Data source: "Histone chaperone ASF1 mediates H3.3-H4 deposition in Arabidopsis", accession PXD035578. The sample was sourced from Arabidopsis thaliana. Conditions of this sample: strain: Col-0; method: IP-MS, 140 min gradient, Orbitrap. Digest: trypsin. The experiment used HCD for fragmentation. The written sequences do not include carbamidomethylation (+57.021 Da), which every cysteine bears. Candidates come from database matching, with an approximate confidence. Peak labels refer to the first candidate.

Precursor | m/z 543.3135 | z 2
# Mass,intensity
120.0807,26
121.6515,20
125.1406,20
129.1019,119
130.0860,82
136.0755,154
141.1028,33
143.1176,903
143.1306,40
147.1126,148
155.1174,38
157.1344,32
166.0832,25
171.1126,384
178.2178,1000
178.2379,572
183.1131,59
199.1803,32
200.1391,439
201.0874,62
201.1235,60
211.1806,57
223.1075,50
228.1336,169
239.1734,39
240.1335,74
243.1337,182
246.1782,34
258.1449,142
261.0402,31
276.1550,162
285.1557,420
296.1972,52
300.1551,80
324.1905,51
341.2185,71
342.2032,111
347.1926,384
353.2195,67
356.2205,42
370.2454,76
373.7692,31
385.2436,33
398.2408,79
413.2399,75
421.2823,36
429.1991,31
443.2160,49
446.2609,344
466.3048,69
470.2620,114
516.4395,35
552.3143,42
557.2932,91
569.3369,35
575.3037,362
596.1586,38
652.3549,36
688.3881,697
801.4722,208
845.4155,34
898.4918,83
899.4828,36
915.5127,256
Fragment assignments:
m/z 147.1126: y1 +K
m/z 276.1550: y2 +E
m/z 347.1926: y3 +A
m/z 446.2609: y4 +V
m/z 575.3037: y5 +E
m/z 688.3881: y6 +L
m/z 801.4722: y7 +I
m/z 915.5127: y8 +N
m/z 171.1126: b2 +GL
m/z 285.1557: b3 +N
m/z 398.2408: b4 +I
m/z 129.1019: y1-H2O
m/z 130.0860: y1-NH3
m/z 258.1449: y2-H2O
m/z 557.2932: y5-H2O
m/z 898.4918: y8-NH3
m/z 143.1176: a2
m/z 370.2454: a4
m/z 200.1391: int. LN-CO
m/z 201.0874: int. AE
m/z 228.1336: int. LN
m/z 243.1337: int. LE
m/z 300.1551: int. EVA
m/z 324.1905: int. LEV-H2O
m/z 341.2185: int. LNI
m/z 342.2032: int. LEV
m/z 356.2205: int. ILE
m/z 413.2399: int. LEVA
m/z 429.1991: int. EVAE
m/z 470.2620: int. NILE
Sequences that fit:
1) GLNILEVAEK - 99%
Modified residues: none
Bond coverage: 8 of 9
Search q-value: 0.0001
Precursor neutral mass: 1084.612 Da
Order not fixed by the main ion series: G1-L2